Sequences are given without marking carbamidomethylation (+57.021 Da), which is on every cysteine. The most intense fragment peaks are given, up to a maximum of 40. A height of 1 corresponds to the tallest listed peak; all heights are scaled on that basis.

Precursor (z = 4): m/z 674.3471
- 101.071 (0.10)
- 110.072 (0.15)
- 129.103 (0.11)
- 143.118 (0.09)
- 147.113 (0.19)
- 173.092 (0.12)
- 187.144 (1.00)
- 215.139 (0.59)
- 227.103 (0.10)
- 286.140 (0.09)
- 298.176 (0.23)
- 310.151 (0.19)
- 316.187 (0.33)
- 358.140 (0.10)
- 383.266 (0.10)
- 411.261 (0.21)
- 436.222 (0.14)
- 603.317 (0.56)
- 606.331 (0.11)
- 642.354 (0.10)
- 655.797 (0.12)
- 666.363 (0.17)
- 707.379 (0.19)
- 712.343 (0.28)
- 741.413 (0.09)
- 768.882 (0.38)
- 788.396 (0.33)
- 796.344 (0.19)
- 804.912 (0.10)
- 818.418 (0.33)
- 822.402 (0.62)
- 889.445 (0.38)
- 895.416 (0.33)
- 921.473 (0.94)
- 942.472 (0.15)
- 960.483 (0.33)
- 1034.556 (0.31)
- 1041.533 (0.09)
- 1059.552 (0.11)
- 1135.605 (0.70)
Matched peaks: y1 +K = 147.113, y5 = 603.317, y7 +GQ = 788.396, y8 +T = 889.445, y9 +A = 960.483, y10 +V = 1059.552, b2 +TA = 173.092, b3 +H = 310.151, b7 = 796.344, b8 +V = 895.416, b12++ = 655.797, b13++ +I = 712.343, b14++ +L = 768.882, b15++ +V = 818.418, y1-H2O = 129.103, y8-H2O++ = 436.222, y9-H2O = 942.472, y10-H2O = 1041.533, y14-H2O++ = 741.413, internal PE = 227.103, internal GDI = 286.140, internal LVVA = 383.266, Q immonium = 101.071, H immonium = 110.072
Interpretation: TAHLDEEVN(deam)KGDILVVATGQPEMVK
Confidence: 0.99
Modifications: deamidation on N9 | Elemental formula: C116H192N30O41S | Mass error: +0.4 ppm | Intensity explained: 46% | Bond coverage: 13 of 24 | Organism: Homo sapiens | Measured neutral mass: 2693.359 Da | Residues whose order the peaks leave open: T1-A2, L4-E7, N9-D12, G19-Q20, P21-V24

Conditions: The analysed material came from Homo sapiens. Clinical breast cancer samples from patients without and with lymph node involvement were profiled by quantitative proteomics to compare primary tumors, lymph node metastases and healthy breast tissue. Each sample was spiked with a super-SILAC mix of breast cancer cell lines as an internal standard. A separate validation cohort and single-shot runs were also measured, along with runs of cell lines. Sample details: strain: MCF7; material: cell line. Protein digestion was performed with trypsin. Acquired with HCD fragmentation.